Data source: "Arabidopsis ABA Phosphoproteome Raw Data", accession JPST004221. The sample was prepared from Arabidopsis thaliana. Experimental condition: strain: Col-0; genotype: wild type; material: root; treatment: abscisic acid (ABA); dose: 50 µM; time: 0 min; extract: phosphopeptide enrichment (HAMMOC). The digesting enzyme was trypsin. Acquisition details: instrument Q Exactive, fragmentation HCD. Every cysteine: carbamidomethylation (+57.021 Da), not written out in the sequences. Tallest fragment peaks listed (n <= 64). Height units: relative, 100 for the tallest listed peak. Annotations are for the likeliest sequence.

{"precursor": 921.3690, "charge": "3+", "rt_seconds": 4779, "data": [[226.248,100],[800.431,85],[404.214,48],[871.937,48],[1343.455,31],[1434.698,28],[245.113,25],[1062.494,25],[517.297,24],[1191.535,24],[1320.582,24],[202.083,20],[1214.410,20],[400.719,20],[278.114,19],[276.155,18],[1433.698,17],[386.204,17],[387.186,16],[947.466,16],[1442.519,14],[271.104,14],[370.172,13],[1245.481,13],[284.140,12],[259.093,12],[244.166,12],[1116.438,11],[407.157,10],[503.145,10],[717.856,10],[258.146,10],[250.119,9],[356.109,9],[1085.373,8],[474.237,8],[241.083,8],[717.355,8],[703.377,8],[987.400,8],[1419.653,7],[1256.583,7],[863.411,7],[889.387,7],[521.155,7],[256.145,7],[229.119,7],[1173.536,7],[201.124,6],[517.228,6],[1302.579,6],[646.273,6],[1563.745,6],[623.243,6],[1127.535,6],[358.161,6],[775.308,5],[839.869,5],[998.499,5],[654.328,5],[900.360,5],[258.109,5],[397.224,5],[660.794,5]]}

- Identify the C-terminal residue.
  K, that is, lysine.

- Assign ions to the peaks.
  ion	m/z
y2	276.155
y3	404.214
y4	517.297
y5	703.377
y6	800.431
y6++	400.719
y7	947.466
y7++	474.237
y8	1062.494
y9	1191.535
y10	1320.582
y10++	660.794
y11	1419.653
b2	202.083
b5	517.228
b6	646.273
b7	775.308
b9	1085.373
b10	1214.410
b11	1343.455
b12	1442.519
y2-H2O	258.146
y3-H2O	386.204
y3-NH3	387.186
y8-CH4SO	998.499
y9-CH4SO	1127.535
y9-H2O	1173.536
y10-CH4SO	1256.583
y10-H2O	1302.579
b3-H2O	271.104
b4-H2O	370.172
b9-H3PO4	987.400
b10-H3PO4	1116.438
b11-H3PO4	1245.481
int VE-CO	201.124
int VE	229.119
int EE-H2O	241.083
int PW-CO	256.145
int QE	258.109
int EE	259.093
int PW	284.140
int VEE	358.161
int PWI	397.224
int EEDM(+15.99)	521.155
int PWIQE	654.328

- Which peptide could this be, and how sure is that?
  NSSVEEET(+79.97)EEEVEEDM(+15.99)PWIQEK (secure)

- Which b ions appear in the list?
  b2, b5, b6, b7, b9, b10, b11 and b12.